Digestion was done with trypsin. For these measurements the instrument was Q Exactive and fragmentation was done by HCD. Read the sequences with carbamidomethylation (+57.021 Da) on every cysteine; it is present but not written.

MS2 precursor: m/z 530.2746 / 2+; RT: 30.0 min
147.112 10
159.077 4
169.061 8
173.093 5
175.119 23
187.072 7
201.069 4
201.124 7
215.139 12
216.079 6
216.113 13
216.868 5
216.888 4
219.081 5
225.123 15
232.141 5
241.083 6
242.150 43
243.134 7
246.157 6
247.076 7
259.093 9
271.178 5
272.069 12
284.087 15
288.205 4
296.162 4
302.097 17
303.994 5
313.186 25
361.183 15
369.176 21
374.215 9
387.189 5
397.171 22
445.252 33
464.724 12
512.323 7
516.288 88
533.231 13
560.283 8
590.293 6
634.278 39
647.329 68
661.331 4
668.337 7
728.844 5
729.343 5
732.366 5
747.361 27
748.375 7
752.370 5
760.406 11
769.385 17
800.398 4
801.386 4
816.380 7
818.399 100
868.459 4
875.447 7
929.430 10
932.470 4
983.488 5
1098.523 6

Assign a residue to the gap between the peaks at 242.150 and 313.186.
Observed difference: 71.036. Matching residue: alanine (A). Residue mass: 71.037.

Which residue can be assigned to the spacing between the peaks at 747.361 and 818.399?
Gap of 71.038 observed, consistent with residue mass 71.037 for alanine (A).

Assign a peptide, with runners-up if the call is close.
LQALTGDEGR, probability 99%

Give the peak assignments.
818.40,y8+
242.15,b2+
634.28,y6+
747.36,y7+
313.19,b3+
175.12,y1+
302.10,GDE internal
225.12,b2-NH3+
361.18,y3+
284.09,GDE-H2O internal
533.23,y5+
464.72,y9-H2O++
929.43,y9-NH3+
387.19,LTGD internal
232.14,y2+
296.16,b3-NH3+

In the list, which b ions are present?
b2 and b3.

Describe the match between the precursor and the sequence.
Theory gives m/z 530.2751; the error is then -0.9 ppm.

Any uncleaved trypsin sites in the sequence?
None were missed.

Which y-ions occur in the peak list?
y1, y2, y3, y5, y6, y7 and y8.